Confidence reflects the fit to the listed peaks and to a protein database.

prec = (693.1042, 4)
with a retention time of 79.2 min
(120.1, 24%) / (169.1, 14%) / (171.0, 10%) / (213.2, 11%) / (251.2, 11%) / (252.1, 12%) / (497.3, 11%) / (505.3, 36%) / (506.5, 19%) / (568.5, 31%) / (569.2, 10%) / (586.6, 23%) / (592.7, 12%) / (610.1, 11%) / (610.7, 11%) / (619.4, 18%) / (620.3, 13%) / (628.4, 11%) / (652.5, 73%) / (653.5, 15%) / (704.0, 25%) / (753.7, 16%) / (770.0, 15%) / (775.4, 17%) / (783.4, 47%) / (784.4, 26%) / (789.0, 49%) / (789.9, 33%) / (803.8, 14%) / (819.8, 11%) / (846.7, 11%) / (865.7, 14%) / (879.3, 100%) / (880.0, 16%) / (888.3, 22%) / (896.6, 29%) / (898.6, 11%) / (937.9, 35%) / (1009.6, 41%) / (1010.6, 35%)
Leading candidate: GVAERDFSFPKGDVAPTVLMFTQEK
Match confidence: probable, 90%
PTMs: none
Chemical formula: C125H193N31O38S
Precursor mass error: +1.2 ppm
Intensity explained: 61%
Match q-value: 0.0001
Order not shown by the fragments: G1-D6, S8-F9, P10-D13, P16-T17, T22-K25
Peak labels:
ion	m/z
b17-18^2	879.3
y5	652.5
b15^2	789.0
y6	783.4
b9	1009.6
y4	505.3
b18^2	937.9
y7	896.6
y6 13C	784.4
b13^2	704.0
immonium F	120.1
b17^2	888.3
b7	775.4
b14^2	753.7
y5 13C	653.5
b17^3	592.7
b6	628.4

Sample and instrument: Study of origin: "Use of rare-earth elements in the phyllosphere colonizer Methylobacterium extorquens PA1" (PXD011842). The sample originates from Methylorubrum extorquens PA1. Experimental condition: strain: PA1; material: bacterial cells. The protein sample was treated with trypsin for digestion. The peptide ions were fragmented by HCD; the mass spectrometer was Orbitrap Fusion. Fragment m/z values are accurate only to about 0.5.